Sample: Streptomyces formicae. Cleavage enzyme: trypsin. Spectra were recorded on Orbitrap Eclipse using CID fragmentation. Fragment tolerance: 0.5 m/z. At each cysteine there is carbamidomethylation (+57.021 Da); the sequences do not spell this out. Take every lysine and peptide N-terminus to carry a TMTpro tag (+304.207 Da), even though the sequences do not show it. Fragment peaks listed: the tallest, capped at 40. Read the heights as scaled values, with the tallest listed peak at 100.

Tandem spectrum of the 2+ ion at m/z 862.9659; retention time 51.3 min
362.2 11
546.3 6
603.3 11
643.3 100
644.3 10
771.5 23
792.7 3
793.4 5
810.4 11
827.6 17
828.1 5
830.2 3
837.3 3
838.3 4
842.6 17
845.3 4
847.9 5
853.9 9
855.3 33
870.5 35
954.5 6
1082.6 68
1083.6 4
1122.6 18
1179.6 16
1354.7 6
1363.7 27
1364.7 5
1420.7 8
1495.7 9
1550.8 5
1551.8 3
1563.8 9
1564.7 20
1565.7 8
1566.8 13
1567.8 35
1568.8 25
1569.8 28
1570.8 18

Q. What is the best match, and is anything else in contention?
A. GPSGPAVPDGAGSPVR
Estimated confidence: confident, 99%

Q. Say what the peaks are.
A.
- b1, 362.2
- b3, 546.3
- b4, 603.3
- y7, 643.3
- y7 isotope, 644.3
- b6, 771.5
- y9-H2O, 837.3
- y9-NH3, 838.3
- a7, 842.6
- precursor-H2O++, 853.9
- y9, 855.3
- b7, 870.5
- y10, 954.5
- b9, 1082.6
- b9 isotope, 1083.6
- y12, 1122.6
- y13, 1179.6
- b13, 1354.7
- y15, 1363.7
- y15 isotope, 1364.7
- b15, 1550.8
- b15 isotope, 1551.8

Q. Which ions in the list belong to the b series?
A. b1, b3, b4, b6, b7, b9, b13 and b15.

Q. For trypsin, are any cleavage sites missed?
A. The peptide contains none.

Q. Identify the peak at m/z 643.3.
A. The ion y7 accounts for m/z 643.3: the last 7 residues (GAGSPVR), charge 1+.